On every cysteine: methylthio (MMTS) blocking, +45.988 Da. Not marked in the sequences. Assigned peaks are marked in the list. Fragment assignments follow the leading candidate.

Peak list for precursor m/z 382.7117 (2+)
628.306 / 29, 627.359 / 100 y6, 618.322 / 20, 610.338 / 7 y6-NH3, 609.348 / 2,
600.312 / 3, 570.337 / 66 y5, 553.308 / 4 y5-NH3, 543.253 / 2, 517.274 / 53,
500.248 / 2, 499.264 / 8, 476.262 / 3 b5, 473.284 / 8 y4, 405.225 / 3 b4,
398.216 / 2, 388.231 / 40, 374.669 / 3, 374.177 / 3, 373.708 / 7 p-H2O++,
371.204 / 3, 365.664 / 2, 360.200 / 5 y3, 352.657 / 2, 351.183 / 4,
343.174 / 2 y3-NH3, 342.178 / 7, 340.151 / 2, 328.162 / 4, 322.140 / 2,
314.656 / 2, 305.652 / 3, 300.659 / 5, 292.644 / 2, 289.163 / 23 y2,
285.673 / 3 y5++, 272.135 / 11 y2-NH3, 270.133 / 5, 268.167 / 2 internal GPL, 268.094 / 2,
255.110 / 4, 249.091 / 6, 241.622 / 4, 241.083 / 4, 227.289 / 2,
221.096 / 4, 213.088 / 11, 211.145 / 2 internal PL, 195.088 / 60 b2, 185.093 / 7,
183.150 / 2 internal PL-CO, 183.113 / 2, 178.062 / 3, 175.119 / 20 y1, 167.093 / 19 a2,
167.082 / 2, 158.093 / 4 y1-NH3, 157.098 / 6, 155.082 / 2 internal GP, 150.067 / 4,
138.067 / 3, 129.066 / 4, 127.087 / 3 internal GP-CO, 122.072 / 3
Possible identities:
1. HGPLANR, very strong, 99%
Modified residues: none
Theoretical neutral mass: 763.4089 Da
Precursor error: -0.1 ppm
Matched intensity: 56%
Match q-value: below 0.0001
Peptide ends: one end was not made by the enzyme
Order not fixed by the main ion series: none

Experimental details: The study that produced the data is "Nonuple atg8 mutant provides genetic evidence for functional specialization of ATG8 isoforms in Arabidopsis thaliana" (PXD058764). Sample source (organism): Arabidopsis thaliana. Sample details: strain: Col-0; material: seedlings, 7-day-old; extract: streptavidin pull-down of biotinylated proteins, on-bead trypsin digest. Digestion of the proteins employed trypsin. Spectra from Orbitrap Exploris 480, fragmentation method HCD.